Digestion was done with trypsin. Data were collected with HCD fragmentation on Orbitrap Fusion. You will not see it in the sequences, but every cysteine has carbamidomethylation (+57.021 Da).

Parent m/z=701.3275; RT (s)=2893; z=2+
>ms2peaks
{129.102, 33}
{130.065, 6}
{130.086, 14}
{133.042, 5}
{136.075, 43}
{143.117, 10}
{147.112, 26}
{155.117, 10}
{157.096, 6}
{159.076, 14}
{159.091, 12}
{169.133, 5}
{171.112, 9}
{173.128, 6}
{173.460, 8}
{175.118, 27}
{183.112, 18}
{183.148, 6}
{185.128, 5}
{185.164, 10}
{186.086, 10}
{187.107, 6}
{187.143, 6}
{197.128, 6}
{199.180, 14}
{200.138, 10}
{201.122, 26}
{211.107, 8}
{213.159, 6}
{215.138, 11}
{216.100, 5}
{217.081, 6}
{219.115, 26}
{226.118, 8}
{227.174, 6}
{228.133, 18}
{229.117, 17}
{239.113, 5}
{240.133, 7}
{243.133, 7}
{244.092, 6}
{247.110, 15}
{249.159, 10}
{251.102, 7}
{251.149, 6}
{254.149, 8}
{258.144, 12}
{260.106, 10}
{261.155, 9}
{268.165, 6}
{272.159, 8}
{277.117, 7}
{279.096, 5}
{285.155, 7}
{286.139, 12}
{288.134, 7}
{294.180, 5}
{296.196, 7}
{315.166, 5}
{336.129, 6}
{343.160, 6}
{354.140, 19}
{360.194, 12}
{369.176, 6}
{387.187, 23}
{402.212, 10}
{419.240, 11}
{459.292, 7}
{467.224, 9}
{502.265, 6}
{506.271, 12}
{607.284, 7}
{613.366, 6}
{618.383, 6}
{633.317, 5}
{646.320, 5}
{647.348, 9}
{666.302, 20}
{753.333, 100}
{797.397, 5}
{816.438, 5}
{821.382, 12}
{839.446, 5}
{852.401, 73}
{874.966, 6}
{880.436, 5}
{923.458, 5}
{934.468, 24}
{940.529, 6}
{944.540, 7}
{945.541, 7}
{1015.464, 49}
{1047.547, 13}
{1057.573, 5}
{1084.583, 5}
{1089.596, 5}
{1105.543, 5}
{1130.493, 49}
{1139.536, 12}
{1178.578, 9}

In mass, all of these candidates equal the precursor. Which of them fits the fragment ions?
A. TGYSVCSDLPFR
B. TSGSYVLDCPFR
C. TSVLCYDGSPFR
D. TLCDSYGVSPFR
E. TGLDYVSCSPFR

It's E: TGLDYVSCSPFR.

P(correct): 99%
Ion assignments:
| m/z | ion |
|---|---|
| 753.333 | y6 |
| 852.401 | y7 |
| 1015.464 | y8 |
| 1130.493 | y9 |
| 136.075 | imm. Y |
| 175.118 | y1 |
| 387.187 | b4 |
| 666.302 | y5 |
| 159.076 | b2 |
| 286.139 | int(GLD) |
| 506.271 | y4 |
| 419.240 | y3 |
| 402.212 | y3-NH3 |
| 272.159 | b3 |
| 254.149 | b3-H2O |
| 369.176 | b4-H2O |
| 133.042 | imm. C(cam) |